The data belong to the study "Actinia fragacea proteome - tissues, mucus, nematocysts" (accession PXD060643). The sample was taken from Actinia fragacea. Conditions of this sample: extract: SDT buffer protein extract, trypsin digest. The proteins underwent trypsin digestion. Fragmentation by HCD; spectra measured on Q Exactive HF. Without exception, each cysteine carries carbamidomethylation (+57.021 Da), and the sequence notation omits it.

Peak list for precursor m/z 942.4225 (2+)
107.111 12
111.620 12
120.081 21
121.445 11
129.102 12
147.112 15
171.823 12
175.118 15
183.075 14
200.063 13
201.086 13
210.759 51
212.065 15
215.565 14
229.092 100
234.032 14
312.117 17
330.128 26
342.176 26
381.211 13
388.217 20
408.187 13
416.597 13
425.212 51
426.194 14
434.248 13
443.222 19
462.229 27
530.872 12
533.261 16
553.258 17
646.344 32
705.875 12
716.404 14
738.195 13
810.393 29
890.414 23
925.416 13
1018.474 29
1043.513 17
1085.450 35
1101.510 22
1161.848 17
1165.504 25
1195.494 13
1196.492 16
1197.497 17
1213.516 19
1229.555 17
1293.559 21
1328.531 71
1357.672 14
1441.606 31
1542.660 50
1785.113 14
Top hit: NNLTLDQCDSGLGDSFK (prob. 0.99)
Modifications: only the fixed ones; Formula: C77H122N22O31S; Calculated monoisotopic mass: 1882.8367 Da; Protein match: B-cell lymphoma 3 protein-like (LOC116294335, A0A6P8HYP4); Neutral mass: 1882.830 Da; Order taken from the database: S10-L12, G13-D14, S15-F16
Peaks accounted for: {"147.112": "y1", "381.211": "y3", "553.258": "y5", "810.393": "y8", "925.416": "y9", "1085.450": "y10", "1213.516": "y11", "1328.531": "y12", "1441.606": "y13", "1542.660": "y14", "229.092": "b2", "342.176": "b3", "443.222": "b4", "129.102": "y1-18", "1195.494": "y11-18", "1196.492": "y11-17", "212.065": "b2-17", "425.212": "b4-18", "426.194": "b4-17", "120.081": "Imm-F", "1197.497": "y11-17 isotope"}